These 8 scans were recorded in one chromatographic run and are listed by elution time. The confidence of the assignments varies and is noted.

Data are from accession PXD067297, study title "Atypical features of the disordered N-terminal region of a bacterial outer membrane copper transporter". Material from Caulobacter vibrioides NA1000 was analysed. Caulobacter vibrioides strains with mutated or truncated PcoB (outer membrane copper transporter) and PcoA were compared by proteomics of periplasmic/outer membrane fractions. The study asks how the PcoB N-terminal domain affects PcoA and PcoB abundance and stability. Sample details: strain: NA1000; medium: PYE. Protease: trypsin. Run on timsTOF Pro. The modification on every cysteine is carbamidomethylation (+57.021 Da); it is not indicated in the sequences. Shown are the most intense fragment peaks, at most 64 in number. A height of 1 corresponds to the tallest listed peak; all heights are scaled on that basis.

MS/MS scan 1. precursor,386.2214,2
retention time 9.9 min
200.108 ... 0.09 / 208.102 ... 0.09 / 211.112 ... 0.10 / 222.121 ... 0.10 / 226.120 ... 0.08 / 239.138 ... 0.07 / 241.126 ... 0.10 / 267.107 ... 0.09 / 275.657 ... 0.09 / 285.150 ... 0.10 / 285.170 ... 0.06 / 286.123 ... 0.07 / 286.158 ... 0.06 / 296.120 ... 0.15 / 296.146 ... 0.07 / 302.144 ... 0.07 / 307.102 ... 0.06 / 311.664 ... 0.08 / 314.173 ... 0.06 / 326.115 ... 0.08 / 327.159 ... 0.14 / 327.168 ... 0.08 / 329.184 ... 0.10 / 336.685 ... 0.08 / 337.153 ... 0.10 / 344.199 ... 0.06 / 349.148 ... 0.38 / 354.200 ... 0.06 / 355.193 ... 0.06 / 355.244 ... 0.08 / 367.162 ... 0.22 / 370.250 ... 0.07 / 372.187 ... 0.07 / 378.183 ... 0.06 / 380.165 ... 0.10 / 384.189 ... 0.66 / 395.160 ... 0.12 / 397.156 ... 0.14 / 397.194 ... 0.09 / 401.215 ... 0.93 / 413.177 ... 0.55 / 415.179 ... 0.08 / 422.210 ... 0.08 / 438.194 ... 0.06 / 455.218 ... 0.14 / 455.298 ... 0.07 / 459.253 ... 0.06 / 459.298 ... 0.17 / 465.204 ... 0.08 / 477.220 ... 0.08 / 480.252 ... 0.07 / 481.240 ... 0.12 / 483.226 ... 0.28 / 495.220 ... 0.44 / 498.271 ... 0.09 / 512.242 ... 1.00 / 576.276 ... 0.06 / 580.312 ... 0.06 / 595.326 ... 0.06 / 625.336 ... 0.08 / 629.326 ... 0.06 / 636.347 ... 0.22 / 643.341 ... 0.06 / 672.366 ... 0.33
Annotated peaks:
m/z 401.215: y3+ +EPR
m/z 672.366: y6+ +SAL
m/z 336.685: y6++
m/z 384.189: y3-NH3+
m/z 314.173: internal ALE
Best match: VSALEPR 0.40
Measured neutral mass: 770.428 Da

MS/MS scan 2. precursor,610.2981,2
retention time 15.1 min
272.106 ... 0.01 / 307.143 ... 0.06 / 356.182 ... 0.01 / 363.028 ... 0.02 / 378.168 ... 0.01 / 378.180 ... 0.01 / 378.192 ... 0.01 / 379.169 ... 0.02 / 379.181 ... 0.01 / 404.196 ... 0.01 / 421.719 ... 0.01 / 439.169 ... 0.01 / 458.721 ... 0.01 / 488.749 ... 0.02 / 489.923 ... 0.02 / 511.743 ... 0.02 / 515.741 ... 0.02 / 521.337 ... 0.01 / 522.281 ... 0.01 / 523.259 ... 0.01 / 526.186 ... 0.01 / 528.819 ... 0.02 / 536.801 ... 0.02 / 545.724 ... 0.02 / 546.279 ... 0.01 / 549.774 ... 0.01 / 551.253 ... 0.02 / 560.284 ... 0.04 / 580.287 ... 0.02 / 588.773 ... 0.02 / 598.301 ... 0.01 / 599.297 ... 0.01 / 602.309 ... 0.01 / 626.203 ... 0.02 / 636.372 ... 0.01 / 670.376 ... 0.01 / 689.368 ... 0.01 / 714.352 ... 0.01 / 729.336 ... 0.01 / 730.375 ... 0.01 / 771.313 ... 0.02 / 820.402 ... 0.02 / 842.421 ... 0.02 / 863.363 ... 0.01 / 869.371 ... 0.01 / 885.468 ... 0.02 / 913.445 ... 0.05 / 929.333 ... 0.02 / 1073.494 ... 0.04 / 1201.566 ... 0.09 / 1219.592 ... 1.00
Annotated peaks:
m/z 307.143: y2+ +CK
m/z 378.180: y3+ +A
m/z 820.402: y7+
m/z 488.749: y8++ +R
m/z 546.279: y9++ +D
m/z 598.301: b5+
m/z 729.336: b6+ +M
m/z 842.421: b7+ +I
m/z 421.719: b7++
m/z 913.445: b8+ +A
m/z 1073.494: b9+ +C
m/z 580.287: b5-H2O+
m/z 885.468: a8+
m/z 1219.592: precursor+
Best match: QDRPTMIACK 0.90
Molecular formula: C49H86N16O16S2; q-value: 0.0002; Source protein: Transketolase (CCNA_03735, A0A0H3CFS6); Protein positions: 232-241; Protein's organism: Caulobacter vibrioides; Measured neutral mass: 1218.582 Da

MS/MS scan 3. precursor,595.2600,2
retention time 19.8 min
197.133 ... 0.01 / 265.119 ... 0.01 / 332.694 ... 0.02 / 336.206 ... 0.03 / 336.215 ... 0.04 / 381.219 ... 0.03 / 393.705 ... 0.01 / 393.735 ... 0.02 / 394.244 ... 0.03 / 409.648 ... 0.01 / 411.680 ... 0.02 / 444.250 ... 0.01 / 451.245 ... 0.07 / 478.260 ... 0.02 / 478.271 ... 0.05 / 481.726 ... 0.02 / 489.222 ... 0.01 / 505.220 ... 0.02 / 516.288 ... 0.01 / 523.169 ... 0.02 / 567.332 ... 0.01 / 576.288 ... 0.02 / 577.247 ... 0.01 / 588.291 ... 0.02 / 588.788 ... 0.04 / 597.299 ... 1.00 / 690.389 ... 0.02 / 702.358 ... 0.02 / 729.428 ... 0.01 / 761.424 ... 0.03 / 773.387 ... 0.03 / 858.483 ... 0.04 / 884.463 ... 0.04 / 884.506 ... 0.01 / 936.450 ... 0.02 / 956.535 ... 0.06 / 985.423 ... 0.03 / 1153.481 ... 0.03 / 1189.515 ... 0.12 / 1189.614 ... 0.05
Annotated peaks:
m/z 411.680: y7++
m/z 985.423: y8+ +Y
m/z 505.220: b4+
m/z 1189.515: precursor+
Best match: GFYHCFSSGK 0.90
Molecular formula: C54H72N14O15S; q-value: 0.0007; Source protein: DNA primase (dnaG, A0A0H3CCD7); Protein positions: 55-64; Protein's organism: Caulobacter vibrioides; Measured neutral mass: 1188.505 Da

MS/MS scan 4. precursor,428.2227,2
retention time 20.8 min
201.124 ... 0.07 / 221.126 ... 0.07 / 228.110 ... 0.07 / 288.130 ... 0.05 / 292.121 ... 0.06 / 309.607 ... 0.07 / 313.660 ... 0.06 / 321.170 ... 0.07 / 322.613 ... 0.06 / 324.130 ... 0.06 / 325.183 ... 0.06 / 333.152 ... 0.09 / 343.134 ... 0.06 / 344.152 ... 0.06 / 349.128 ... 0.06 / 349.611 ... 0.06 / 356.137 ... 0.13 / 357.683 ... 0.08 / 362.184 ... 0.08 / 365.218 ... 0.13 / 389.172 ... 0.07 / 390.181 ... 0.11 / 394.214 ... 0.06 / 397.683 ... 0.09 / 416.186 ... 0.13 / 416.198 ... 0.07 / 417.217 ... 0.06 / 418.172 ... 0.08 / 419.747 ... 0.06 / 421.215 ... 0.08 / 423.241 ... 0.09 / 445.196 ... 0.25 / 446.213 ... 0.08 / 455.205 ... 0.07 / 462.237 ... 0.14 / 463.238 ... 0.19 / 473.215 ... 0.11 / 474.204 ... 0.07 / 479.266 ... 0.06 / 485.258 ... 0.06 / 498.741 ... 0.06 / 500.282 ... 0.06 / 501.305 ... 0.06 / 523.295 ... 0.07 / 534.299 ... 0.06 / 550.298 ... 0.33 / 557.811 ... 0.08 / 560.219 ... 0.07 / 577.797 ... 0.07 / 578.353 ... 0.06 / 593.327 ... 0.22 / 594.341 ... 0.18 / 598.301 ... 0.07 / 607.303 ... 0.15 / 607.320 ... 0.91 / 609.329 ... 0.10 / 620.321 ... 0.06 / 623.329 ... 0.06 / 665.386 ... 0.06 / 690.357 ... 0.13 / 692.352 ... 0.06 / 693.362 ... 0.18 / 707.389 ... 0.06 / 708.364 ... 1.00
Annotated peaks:
m/z 365.218: y3+ +FAK
m/z 479.266: y4+ +N
m/z 550.298: y5+ +A
m/z 607.320: y6+ +G
m/z 708.364: y7+ +T
m/z 201.124: y2-NH3+
m/z 462.237: y4-NH3+
m/z 690.357: y7-H2O+
m/z 473.215: b5-H2O+
m/z 221.126: a2+
Best match: FTGANFAK 0.99
Molecular formula: C40H58N10O11; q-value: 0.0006; Source protein: Pentapeptide repeats containing protein (CCNA_01968, A0A0H3CAS8); Protein positions: 56-63; Protein's organism: Caulobacter vibrioides; Measured neutral mass: 854.431 Da

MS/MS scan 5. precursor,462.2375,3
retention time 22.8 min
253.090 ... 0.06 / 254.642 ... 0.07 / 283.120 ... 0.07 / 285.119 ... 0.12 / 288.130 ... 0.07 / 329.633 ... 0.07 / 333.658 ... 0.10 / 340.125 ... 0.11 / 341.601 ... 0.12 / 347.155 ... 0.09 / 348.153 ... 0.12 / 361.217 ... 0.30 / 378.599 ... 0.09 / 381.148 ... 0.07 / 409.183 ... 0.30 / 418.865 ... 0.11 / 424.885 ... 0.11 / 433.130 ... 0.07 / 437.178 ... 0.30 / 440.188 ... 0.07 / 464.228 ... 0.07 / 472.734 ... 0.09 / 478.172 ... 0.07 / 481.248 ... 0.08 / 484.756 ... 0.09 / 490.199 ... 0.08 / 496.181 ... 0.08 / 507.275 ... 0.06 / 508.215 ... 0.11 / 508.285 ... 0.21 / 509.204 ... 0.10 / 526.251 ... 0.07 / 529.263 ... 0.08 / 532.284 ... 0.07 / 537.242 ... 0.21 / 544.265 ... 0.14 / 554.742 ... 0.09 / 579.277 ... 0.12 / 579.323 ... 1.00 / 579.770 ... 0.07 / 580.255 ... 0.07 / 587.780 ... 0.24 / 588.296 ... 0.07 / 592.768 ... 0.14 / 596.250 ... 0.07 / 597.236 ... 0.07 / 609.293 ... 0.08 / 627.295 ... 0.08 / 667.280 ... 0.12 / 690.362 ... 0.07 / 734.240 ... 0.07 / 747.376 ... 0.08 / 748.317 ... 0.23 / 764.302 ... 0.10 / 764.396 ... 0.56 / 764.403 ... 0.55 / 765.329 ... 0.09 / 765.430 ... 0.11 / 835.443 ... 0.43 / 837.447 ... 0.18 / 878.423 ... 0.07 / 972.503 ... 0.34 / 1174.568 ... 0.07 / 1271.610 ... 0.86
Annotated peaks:
m/z 361.217: y3+ +SVR
m/z 508.285: y4+ +F
m/z 579.323: y5+ +A
m/z 764.403: y7+ +GQ
m/z 835.443: y8+ +A
m/z 972.503: y9+ +H
m/z 544.265: y10++ +D
m/z 1174.568: y11+ +S
m/z 587.780: y11++
m/z 1271.610: y12+ +P
m/z 690.362: y6-NH3+
m/z 747.376: y7-NH3+
m/z 579.277: y11-NH3++
m/z 627.295: y12-H2O++
m/z 253.090: internal DH
m/z 340.125: internal SDH
m/z 381.148: internal DHAG
m/z 437.178: internal PSDH
m/z 508.215: internal PSDHA
Best match: LPSDHAGQAFSVR 0.99
Molecular formula: C60H93N19O19; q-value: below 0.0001; Source protein: Multifunctional fusion protein (ribA, A0A0H3C6U2); Protein positions: 212-224; Protein's organism: Caulobacter vibrioides; Measured neutral mass: 1383.691 Da

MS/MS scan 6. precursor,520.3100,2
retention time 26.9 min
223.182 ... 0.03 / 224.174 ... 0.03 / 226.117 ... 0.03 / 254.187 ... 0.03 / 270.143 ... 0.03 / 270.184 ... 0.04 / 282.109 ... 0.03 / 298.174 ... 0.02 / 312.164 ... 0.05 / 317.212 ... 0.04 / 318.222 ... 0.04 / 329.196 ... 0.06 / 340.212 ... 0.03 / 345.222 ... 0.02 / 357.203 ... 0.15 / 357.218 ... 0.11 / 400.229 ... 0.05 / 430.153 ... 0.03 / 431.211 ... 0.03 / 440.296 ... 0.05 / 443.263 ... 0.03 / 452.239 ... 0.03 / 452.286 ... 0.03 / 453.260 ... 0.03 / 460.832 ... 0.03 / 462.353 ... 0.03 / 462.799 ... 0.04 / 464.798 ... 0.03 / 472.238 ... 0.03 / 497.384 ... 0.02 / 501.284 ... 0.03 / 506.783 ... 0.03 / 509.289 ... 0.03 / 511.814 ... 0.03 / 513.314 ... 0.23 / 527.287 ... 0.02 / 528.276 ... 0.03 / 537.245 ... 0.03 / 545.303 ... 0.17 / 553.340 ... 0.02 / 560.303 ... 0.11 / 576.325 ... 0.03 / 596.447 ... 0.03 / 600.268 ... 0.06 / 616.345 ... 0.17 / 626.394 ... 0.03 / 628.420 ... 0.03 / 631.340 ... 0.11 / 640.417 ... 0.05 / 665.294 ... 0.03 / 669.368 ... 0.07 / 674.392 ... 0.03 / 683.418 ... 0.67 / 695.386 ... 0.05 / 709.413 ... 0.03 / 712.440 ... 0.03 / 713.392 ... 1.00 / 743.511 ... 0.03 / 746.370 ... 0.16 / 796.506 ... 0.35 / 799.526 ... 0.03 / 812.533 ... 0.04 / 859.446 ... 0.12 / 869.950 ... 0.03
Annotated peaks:
m/z 329.196: y3+ +PGR
m/z 400.229: y4+ +A
m/z 513.314: y5+ +L
m/z 626.394: y6+ +L
m/z 683.418: y7+ +G
m/z 796.506: y8+ +I
m/z 462.799: y9++ +K
m/z 357.218: b3+ +DKI
m/z 312.164: y3-NH3+
m/z 226.117: b2-H2O+
Best match: DKIGLLAPGR 0.90
Molecular formula: C46H82N14O13; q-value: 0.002; Source protein: 5-formyltetrahydrofolate cyclo-ligase (CCNA_03354, A0A0H3CBD3); Protein positions: 120-129; Protein's organism: Caulobacter vibrioides; Measured neutral mass: 1038.605 Da

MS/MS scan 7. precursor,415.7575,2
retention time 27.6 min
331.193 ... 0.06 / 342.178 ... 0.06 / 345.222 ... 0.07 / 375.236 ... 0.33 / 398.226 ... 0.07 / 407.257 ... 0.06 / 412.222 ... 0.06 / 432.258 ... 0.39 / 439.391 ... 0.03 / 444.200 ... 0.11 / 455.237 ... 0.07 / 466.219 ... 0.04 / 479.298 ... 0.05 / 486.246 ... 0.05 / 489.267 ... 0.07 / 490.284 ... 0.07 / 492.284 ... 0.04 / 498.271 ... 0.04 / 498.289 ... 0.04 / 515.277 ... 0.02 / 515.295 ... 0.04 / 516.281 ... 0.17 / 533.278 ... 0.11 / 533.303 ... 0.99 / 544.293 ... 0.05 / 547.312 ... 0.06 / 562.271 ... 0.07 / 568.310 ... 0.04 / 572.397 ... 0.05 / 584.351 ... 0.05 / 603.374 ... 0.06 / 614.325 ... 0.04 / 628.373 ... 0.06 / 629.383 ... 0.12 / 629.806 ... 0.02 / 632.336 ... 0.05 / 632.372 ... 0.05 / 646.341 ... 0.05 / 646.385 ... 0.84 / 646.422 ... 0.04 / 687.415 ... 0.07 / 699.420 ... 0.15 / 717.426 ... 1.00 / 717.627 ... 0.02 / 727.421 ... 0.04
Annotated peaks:
m/z 375.236: y3+ +SIR
m/z 432.258: y4+ +G
m/z 533.303: y5+ +T
m/z 646.385: y6+ +L
m/z 717.426: y7+ +A
m/z 515.295: y5-H2O+
m/z 516.281: y5-NH3+
m/z 628.373: y6-H2O+
m/z 699.420: y7-H2O+
Best match: LALTGSIR 0.99
Molecular formula: C36H67N11O11; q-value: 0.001; Source protein: Nickel-cobalt-cadmium resistance protein NccC (CCNA_02806, A0A0H3CA14); Protein positions: 319-326; Protein's organism: Caulobacter vibrioides; Measured neutral mass: 829.500 Da

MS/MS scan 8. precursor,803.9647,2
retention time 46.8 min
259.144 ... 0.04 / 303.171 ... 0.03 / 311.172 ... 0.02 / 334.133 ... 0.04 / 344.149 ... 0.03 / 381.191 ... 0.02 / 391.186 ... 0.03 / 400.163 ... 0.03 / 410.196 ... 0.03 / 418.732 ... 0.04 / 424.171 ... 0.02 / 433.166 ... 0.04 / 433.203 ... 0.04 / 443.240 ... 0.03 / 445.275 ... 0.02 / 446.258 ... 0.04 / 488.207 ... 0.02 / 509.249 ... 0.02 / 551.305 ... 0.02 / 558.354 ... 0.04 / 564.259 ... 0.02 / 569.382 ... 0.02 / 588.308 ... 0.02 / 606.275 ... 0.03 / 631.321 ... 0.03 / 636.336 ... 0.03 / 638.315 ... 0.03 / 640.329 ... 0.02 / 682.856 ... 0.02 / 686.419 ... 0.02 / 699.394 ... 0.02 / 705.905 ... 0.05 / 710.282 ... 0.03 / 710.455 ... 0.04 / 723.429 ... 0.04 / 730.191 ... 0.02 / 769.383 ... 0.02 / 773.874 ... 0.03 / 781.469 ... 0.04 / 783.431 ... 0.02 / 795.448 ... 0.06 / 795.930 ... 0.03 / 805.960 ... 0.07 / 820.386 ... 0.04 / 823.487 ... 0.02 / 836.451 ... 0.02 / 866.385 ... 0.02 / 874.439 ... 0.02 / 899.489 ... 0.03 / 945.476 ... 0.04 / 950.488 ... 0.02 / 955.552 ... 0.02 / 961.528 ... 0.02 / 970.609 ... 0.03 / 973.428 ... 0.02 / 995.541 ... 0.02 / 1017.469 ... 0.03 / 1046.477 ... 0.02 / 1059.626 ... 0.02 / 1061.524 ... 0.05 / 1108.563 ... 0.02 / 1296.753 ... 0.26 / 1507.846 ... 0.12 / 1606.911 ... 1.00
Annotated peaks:
m/z 445.275: y4+
m/z 558.354: y5+ +L
m/z 1296.753: y12+
m/z 705.905: y13++ +N
m/z 1507.846: y14+ +P
m/z 311.172: b3+ +VPN
m/z 638.315: b6+ +PTE
m/z 836.451: b8+ +VV
m/z 950.488: b9+ +N
m/z 795.448: precursor-NH3++
m/z 1606.911: precursor+
m/z 640.329: internal PTEVVN
Best match: VPNPTEVVNVLGIQK 0.99
Molecular formula: C72H123N19O22; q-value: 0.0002; Source protein: M28 Zn-Peptidase (CCNA_00933, A0A0H3C4Z2); Protein positions: 112-126; Protein's organism: Caulobacter vibrioides; Measured neutral mass: 1605.915 Da